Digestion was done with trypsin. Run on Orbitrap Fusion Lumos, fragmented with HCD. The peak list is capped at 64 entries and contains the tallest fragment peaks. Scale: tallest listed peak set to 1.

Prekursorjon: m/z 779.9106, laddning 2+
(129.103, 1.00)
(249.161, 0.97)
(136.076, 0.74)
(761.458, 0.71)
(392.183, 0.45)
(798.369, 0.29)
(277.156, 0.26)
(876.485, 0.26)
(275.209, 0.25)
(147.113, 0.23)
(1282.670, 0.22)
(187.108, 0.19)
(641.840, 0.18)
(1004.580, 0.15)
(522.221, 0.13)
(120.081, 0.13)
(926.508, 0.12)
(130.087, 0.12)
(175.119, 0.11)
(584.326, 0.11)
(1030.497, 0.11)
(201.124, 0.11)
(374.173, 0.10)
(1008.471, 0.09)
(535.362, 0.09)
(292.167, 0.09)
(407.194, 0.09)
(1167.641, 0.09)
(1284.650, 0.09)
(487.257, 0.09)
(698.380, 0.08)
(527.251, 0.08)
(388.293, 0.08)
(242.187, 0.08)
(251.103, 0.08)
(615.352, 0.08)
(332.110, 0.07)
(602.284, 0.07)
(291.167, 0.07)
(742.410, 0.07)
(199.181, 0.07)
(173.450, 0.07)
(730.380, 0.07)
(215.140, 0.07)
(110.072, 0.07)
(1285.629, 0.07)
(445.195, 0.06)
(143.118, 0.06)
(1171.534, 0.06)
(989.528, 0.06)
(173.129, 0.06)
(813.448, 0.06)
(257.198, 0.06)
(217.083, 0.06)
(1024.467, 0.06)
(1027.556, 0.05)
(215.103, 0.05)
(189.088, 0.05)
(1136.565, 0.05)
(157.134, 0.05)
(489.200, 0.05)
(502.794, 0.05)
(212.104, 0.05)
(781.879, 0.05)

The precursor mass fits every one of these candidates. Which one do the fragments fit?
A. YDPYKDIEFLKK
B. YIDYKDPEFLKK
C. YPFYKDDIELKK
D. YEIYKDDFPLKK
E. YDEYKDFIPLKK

Choice B, YIDYKDPEFLKK.

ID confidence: very high
Assignments: y_1-H2O (129.103); a_2 (249.161); immonium Y (136.076); y_6 (761.458); b_3 (392.183); b_6 (798.369); b_2 (277.156); y_7 (876.485); y_2 (275.209); y_1 (147.113); y_10 (1282.670); y_10++ (641.840); y_8 (1004.580); internal DYKD (522.221); immonium F (120.081); y_1-NH3 (130.087); y_9++ (584.326); b_3-H2O (374.173); y_4 (535.362); internal YK (292.167); internal DYK (407.194); y_9 (1167.641); internal PEFL (487.257); y_11++ (698.380); y_3 (388.293); internal LK (242.187); internal PEFLK (615.352); b_9 (1171.534); y_2-H2O (257.198); b_8 (1024.467); internal DPEF (489.200); y_8++ (502.794)